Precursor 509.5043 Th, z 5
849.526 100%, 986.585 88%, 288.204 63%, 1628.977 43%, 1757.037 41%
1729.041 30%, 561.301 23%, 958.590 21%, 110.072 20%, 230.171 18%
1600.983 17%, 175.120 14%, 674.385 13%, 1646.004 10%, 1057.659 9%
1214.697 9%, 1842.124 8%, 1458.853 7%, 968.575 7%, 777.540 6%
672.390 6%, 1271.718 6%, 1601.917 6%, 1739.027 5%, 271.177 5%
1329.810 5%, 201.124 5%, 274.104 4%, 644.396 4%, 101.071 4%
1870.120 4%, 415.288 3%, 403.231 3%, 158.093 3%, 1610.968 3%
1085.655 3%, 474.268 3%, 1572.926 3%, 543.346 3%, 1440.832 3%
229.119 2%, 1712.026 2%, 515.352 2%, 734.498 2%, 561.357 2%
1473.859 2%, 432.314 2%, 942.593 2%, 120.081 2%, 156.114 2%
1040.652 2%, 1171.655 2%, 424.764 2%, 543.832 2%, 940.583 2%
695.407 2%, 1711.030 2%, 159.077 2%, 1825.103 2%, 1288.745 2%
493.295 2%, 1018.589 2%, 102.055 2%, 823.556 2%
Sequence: [+229.1629]-FK[+229.1629]DHVEGK[+229.1629]QILSADLR
Probability: 0.99
Calculated mass: 2542.4840 Da; Precursor error: +0.4 ppm; Backbone bonds with an ion: 14 of 15; Protein: Puromycin-sensitive aminopeptidase (NPEPPS, P55786); Residues: 729-744; Order taken from the database: F1-K2
Peak annotations: 101.071 Q immonium; 102.055 E immonium; 110.072 H immonium; 120.081 F immonium; 158.093 y1-NH3+; 159.077 int. SA; 175.120 y1+; 201.124 int. LS; 229.119 int. VE; 230.171 cleaved tag; 271.177 y2-NH3+; 274.104 int. SAD; 288.204 y2+; 403.231 y3+; 415.288 int. GK[+229.1629]; 474.268 y4+; 543.346 int. GK[+229.1629]Q; 561.301 y5+; 672.390 int. EGK[+229.1629]Q; 674.385 y6+; 734.498 b2+; 849.526 b3+; 958.590 a4+; 968.575 b4-H2O+; 986.585 b4+; 1057.659 a5+; 1085.655 b5+; 1214.697 b6+; 1271.718 b7+; 1329.810 y10+; 1440.832 y11-H2O+; 1458.853 y11+; 1600.983 a8+; 1610.968 b8-H2O+; 1628.977 b8+; 1729.041 a9+; 1739.027 b9-H2O+; 1757.037 b9+; 1842.124 a10+; 1870.120 b10+

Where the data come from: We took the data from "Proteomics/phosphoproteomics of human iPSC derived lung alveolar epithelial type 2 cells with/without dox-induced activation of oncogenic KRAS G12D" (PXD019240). Origin (species): Homo sapiens. Recorded for this sample: strain: iPSC line with NKX2-1 GFP and SFTPC tdTomato reporters; material: iPSC-derived alveolar epithelial type 2 cells; genotype: doxycycline-inducible KRAS G12D in AAVS1; extract: whole proteome; tmt mix: doxycycline vs vehicle. The digestion used trypsin. Spectra from Q Exactive HF-X. Note that fragments of known charge are reported as if singly charged.